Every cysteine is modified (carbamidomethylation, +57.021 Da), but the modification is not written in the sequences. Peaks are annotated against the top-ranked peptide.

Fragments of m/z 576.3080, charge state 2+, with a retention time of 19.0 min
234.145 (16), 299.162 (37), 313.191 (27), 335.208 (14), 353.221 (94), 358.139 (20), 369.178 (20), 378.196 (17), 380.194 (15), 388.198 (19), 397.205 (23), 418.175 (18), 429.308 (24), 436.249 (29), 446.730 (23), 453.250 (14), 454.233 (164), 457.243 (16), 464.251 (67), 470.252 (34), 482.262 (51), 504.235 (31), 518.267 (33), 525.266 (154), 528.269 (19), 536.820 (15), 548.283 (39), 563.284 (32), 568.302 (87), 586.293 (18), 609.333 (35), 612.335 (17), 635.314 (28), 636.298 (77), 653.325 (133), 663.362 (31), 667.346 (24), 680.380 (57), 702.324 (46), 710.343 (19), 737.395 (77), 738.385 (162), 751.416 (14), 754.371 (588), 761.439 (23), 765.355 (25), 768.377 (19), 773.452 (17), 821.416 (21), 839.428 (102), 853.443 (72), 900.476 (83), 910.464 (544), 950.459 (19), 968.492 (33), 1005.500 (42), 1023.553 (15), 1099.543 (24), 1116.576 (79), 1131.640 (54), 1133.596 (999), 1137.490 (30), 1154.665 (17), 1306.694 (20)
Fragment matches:
234.145  y2
397.205  y3
454.233  y4
525.266  y5
653.325  y6
754.371  y7
853.443  y8
910.464  y9
1023.553  y10
1005.500  b10
635.314  y6-H2O
636.298  y6-NH3
369.178  y7-NH3 2+
446.730  y9-H2O 2+
482.262  b5-NH3
609.333  b6-H2O
680.380  b7-H2O
737.395  b8-H2O
738.385  b8-NH3
Possible identities: {"QLGVTQAGYSK": 0.99}
Chemical formula: C50H82N14O17; Mass error: +2.8 ppm; Explained intensity: 48%; Cleavages seen: 10 of 10; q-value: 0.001; Observed mass: 1150.601 Da; Specificity: one end was not made by the enzyme; Order not shown by the fragments: none

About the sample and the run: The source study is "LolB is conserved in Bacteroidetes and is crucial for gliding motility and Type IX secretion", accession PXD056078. Taxonomy: Flavobacterium johnsoniae. Peptides were generated by digestion with trypsin. Instrument for these spectra: timsTOF Pro.